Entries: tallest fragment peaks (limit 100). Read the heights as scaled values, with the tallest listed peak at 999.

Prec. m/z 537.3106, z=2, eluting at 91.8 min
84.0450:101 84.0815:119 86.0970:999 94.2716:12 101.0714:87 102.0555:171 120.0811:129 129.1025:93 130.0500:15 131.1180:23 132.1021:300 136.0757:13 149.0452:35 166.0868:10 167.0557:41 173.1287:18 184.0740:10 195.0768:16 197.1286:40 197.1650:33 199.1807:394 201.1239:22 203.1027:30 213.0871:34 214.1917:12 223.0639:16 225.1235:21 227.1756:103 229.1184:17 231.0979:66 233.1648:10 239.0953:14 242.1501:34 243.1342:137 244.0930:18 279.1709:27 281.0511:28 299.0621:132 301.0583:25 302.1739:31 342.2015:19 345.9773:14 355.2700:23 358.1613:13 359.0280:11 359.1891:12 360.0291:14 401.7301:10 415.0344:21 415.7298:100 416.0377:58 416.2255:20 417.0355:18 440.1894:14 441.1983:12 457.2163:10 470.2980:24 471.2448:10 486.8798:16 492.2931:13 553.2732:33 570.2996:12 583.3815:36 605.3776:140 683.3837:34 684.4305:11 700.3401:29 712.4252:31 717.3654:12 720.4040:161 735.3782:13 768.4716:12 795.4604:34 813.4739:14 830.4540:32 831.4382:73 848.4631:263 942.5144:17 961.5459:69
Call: LIDKLETEL
Certainty: low
Not ruled out: KILDLETEL (very low)
Different peptides fit this precursor.
Peak labels under the best match: y1 +L (132.1021), b2 +LI (227.1756), b3 +D (342.2015), b4 +K (470.2980), b5 +L (583.3815), b6 +E (712.4252), b7 +T (813.4739), b8 +E (942.5144), y2-H2O (243.1342), b7-H2O (795.4604), a2 (199.1807), a6 (684.4305), internal-ID-CO (201.1239), internal-ET-CO (203.1027), internal-ET-H2O (213.0871), internal-ID (229.1184), internal-ET (231.0979), imm E-H2O (84.0450), imm K-NH3 (84.0815), imm L/I (86.0970), imm E (102.0555)

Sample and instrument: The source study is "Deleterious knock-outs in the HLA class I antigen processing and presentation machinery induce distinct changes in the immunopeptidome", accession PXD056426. Sampled organism(s): Homo sapiens. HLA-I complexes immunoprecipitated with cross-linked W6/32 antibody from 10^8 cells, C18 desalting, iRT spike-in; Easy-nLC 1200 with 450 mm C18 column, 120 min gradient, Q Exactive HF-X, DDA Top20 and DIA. Experimental condition: strain: HAP1; material: cultured cells; extract: HLA class I immunopeptides (W6/32 immunoprecipitation). No protease was added before measurement. How were the ions fragmented? By HCD.